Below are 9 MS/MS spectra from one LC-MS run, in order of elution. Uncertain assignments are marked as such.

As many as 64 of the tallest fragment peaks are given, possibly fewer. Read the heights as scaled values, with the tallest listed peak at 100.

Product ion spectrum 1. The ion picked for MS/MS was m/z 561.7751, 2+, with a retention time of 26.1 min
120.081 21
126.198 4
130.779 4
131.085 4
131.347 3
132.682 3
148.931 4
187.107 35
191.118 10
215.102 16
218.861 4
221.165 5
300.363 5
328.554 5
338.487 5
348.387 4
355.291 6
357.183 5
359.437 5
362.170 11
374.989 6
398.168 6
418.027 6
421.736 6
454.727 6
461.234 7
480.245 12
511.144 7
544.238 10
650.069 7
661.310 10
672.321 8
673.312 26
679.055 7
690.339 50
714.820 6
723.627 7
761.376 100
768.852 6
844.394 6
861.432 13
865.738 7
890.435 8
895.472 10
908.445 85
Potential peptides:
#1 DVFAQTNEAK, probability 0.90
Modifications: none
Precursor mass error: +0.3 ppm
Matched intensity: 64%
Cleavages seen: 4 of 9
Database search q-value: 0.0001
Protein: UvrABC system protein A (uvrA, P63382)
Stretches of unproven order: D1-V2, Q5-T6, N7-K10
Identified fragments: 120.081 = immonium F | 187.107 = a2 | 215.102 = b2 | 362.170 = b3 | 454.727 = y8^2+ | 461.234 = y4 | 544.238 = b5-NH3 | 673.312 = y6-NH3 | 690.339 = y6 | 761.376 = y7 | 890.435 = y8-H2O | 908.445 = y8

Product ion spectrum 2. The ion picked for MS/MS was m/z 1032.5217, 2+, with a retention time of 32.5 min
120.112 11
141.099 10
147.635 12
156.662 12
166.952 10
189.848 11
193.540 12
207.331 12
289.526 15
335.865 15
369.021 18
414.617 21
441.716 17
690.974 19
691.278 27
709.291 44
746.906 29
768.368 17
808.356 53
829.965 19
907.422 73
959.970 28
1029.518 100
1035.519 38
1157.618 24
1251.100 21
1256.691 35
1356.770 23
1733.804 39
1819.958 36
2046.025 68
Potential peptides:
#1 EDGNGVHVVKPGDTVNDIAK, probability 0.90
Modifications: none
Precursor mass error: +0.2 ppm
Matched intensity: 57%
Cleavages seen: 7 of 19
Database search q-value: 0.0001
Stretches of unproven order: E1-D2, G3-V6, P11-D17, I18-K20
Identified fragments: 691.278 = b7-H2O | 709.291 = b7 | 746.906 = y14^2+ | 808.356 = b8 | 907.422 = b9 | 1029.518 = y10 | 1035.519 = b10 | 1157.618 = y11 | 1256.691 = y12 | 1733.804 = b17 | 1819.958 = y18

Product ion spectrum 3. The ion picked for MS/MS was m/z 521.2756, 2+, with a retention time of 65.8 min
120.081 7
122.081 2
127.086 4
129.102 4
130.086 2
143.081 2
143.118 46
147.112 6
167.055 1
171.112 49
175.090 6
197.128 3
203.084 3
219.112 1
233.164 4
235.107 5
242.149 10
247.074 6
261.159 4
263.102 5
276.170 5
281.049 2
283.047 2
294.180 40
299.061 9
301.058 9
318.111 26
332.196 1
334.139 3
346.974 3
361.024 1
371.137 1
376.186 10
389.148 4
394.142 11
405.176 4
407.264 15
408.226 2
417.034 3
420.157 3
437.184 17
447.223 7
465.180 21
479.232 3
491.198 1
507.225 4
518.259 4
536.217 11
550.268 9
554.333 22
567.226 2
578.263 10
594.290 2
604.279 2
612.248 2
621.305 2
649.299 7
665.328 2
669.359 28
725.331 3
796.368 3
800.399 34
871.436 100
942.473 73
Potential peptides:
#1 VAAMDFIFK, probability 0.99
Modifications: none
Precursor mass error: +0.2 ppm
Matched intensity: 80%
Cleavages seen: 8 of 8
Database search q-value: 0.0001
Stretches of unproven order: none
Identified fragments: 120.081 = immonium F | 129.102 = y1-H2O | 130.086 = y1-NH3 | 143.081 = AA internal | 143.118 = a2 | 147.112 = y1 | 171.112 = b2 | 175.090 = AM-CO internal | 203.084 = AM internal | 233.164 = FI-CO internal | 235.107 = DF-CO internal | 242.149 = b3 | 247.074 = MD internal | 261.159 = FI internal | 263.102 = DF internal | 276.170 = y2-H2O | 294.180 = y2 | 318.111 = AMD internal | 376.186 = DFI internal | 389.148 = AAMD internal | 394.142 = MDF internal | 407.264 = y3 | 408.226 = FIF internal | 465.180 = AMDF internal | 507.225 = MDFI internal | 554.333 = y4 | 669.359 = y5 | 800.399 = y6 | 871.436 = y7 | 942.473 = y8

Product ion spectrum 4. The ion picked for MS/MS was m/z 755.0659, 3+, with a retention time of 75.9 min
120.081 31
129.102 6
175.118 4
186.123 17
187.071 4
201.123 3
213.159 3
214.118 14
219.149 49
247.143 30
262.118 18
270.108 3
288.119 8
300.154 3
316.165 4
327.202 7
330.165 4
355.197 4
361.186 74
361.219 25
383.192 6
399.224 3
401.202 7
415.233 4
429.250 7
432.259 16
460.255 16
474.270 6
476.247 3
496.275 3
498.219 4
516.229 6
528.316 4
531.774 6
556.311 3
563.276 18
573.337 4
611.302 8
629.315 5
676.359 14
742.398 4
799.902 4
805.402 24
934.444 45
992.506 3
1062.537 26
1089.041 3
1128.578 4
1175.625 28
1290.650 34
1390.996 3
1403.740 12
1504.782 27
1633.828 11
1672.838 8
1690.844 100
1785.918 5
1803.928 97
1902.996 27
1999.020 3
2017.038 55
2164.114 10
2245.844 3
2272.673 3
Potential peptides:
#1 VFNVLGETIDLKEEISDSVR, probability 0.99
Modifications: none
Precursor mass error: +0.7 ppm
Matched intensity: 88%
Cleavages seen: 18 of 19
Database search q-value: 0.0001
Protein: ATP synthase subunit beta (atpD, P63679)
Stretches of unproven order: S18-V19
Identified fragments: 120.081 = immonium F | 175.118 = y1 | 186.123 = NV-CO internal | 187.071 = GE internal | 201.123 = IS internal | 213.159 = VL internal | 214.118 = NV internal | 219.149 = a2 | 247.143 = b2 | 262.118 = FN internal | 270.108 = GET-H2O internal | 288.119 = GET internal | 300.154 = LGE internal | 327.202 = NVL internal | 330.165 = TID internal | 361.186 = b3 | 361.219 = y3 | 399.224 = VLGE internal | 401.202 = LGET internal | 432.259 = a4 | 460.255 = b4 | 474.270 = FNVL internal | 476.247 = y4 | 531.774 = y9^2+ | 556.311 = b5-NH3 | 563.276 = y5 | 573.337 = b5 | 676.359 = y6 | 805.402 = y7 | 934.444 = y8 | 1062.537 = y9 | 1175.625 = y10 | 1290.650 = y11 | 1403.740 = y12 | 1504.782 = y13 | 1633.828 = y14 | 1672.838 = y15-H2O | 1690.844 = y15 | 1785.918 = y16-H2O | 1803.928 = y16 | 1999.020 = y18-H2O | 2017.038 = y18 | 2164.114 = y19

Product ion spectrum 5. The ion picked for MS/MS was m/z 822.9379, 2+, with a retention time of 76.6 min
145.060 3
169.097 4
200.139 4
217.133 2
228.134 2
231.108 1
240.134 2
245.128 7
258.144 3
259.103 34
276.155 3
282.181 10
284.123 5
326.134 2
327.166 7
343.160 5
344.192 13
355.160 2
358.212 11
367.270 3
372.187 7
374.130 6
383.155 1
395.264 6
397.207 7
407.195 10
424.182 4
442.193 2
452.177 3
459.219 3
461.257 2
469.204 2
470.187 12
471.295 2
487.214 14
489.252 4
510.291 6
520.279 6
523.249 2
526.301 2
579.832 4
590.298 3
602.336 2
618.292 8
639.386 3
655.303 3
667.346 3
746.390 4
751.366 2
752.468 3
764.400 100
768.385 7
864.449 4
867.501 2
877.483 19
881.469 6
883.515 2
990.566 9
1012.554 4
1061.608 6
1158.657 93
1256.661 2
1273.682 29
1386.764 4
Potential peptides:
#1 SGNIDPALIPFIMEK, probability 0.80
#2 SGNLDPALIPFIMEK, probability 0.15
Mass alone cannot separate the I and L versions.
Identified fragments under the best match: 145.060 = b2 | 169.097 = PA internal | 200.139 = NI-CO internal | 217.133 = PF-CO internal | 228.134 = NI internal | 231.108 = a3 | 245.128 = PF internal | 258.144 = y2-H2O | 259.103 = b3 | 276.155 = y2 | 282.181 = PAL internal | 284.123 = DPA internal | 343.160 = NID internal | 344.192 = a4 | 355.160 = b4-NH3 | 358.212 = IPF internal | 372.187 = b4 | 395.264 = PALI internal | 397.207 = IDPA internal | 407.195 = y3 | 459.219 = a5 | 469.204 = b5-H2O | 470.187 = b5-NH3 | 471.295 = LIPF internal | 487.214 = b5 | 489.252 = PFIM internal | 520.279 = y4 | 579.832 = y10^2+ | 618.292 = PFIME internal | 639.386 = PALIPF internal | 655.303 = b7 | 667.346 = y5 | 746.390 = y6-H2O | 751.366 = b8-NH3 | 764.400 = y6 | 768.385 = b8 | 864.449 = b9-NH3 | 877.483 = y7 | 881.469 = b9 | 990.566 = y8 | 1061.608 = y9 | 1158.657 = y10 | 1256.661 = y11-NH3 | 1273.682 = y11 | 1386.764 = y12

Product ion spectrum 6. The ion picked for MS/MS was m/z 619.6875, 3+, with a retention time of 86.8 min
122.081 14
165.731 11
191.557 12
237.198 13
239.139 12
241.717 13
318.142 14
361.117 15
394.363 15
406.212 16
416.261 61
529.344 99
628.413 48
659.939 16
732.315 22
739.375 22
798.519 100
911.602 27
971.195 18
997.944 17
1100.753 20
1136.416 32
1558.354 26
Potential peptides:
#1 ASTNATADLTIGLVLAVAR, probability 0.90
Modifications: none
Precursor mass error: +2.1 ppm
Matched intensity: 56%
Cleavages seen: 6 of 18
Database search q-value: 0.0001
Protein: Putative 2-hydroxyacid dehydrogenase SAV2305 (SAV2305, Q99RW8)
Stretches of unproven order: A1-D8, L9-T10, G12-L13, A16-R19
Identified fragments: 416.261 = y4 | 529.344 = y5 | 628.413 = y6 | 732.315 = b8 | 798.519 = y8 | 911.602 = y9

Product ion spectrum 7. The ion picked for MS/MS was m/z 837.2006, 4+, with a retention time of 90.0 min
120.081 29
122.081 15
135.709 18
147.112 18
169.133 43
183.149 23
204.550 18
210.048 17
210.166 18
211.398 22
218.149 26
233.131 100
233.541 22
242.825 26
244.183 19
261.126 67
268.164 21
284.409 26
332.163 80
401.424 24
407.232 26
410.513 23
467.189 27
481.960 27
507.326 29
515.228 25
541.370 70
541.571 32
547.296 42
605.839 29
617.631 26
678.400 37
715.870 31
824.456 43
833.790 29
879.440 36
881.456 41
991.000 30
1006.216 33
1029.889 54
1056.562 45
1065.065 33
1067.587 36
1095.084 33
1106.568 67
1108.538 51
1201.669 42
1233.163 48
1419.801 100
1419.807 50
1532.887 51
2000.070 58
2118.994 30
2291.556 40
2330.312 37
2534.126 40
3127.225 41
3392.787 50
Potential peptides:
#1 M[Oxidation]IALDLHAPQIQGFFDIPIDHLM[Oxidation]GVPILAK, probability 0.90
Modifications: oxidation on M1 and oxidation on M23
Precursor mass error: +2.0 ppm
Matched intensity: 36%
Cleavages seen: 10 of 29
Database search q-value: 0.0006
Protein: Ribose-phosphate pyrophosphokinase (prs, P65236)
Stretches of unproven order: M1-I2, L4-A8, P9-Q10, I11-F15, P18-V25, P26-L28
Identified fragments: 120.081 = immonium F | 147.112 = y1 | 218.149 = y2 | 233.131 = a2 | 261.126 = b2 | 268.164 = b3-CH4SO | 332.163 = b3 | 467.189 = GFFD internal | 541.370 = y5 | 824.456 = y15^2+ | 881.456 = b8 | 1106.568 = b10 | 1233.163 = y22^2+ | 1419.801 = y13 | 1532.887 = y14

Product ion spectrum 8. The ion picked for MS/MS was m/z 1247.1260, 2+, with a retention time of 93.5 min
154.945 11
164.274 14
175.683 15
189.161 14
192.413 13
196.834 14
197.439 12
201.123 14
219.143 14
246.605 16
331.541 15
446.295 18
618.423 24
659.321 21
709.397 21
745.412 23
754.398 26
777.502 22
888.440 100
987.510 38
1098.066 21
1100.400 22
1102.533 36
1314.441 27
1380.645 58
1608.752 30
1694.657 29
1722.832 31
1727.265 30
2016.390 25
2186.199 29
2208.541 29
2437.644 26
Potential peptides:
#1 SIIEESLIDIMFDVPSNENVTK, probability 0.90
Modifications: none
Precursor mass error: +0.7 ppm
Matched intensity: 39%
Cleavages seen: 7 of 21
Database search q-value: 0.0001
Protein: ATP-dependent Clp protease ATP-binding subunit ClpX (clpX, P63789)
Stretches of unproven order: S1-I2, I3-S6, D9-I10, M11-F12, P15-K22
Identified fragments: 201.123 = b2 | 659.321 = b6 | 754.398 = b7-H2O | 888.440 = y8 | 987.510 = y9 | 1102.533 = y10 | 1380.645 = y12 | 1608.752 = y14

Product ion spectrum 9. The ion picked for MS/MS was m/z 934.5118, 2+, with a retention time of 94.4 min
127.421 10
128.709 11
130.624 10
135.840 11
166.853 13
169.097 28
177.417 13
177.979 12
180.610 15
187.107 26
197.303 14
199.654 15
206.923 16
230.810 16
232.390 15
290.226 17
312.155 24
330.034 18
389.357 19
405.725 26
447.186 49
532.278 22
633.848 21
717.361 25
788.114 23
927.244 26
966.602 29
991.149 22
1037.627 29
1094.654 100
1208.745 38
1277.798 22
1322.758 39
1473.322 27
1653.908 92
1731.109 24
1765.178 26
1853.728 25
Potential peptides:
#1 DVPAYDLGATLIEHIIK, probability 0.90
Modifications: none
Precursor mass error: -0.0 ppm
Matched intensity: 40%
Cleavages seen: 6 of 16
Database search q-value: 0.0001
Protein: Probable acetyl-CoA acyltransferase (SAV0354, Q99WM3)
Stretches of unproven order: D1-V2, A4-Y5, D6-L7, T10-K17
Identified fragments: 187.107 = a2 | 312.155 = b3 | 447.186 = PAYD internal | 966.602 = y8 | 1037.627 = y9 | 1094.654 = y10 | 1322.758 = y12 | 1653.908 = y15

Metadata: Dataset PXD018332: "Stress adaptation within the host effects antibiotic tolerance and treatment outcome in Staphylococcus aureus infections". This sample is of Staphylococcus aureus origin. Insoluble protein fraction digested with trypsin by microwave-assisted digestion (60°C, 30 min), dried, dissolved in 0.1% formic acid; nanoAcquity UPLC coupled to Q Exactive, HCD fragmentation. Sample conditions: extract: insoluble protein fraction, trypsin digest. Protease for the digest: trypsin. Instrument = Q Exactive.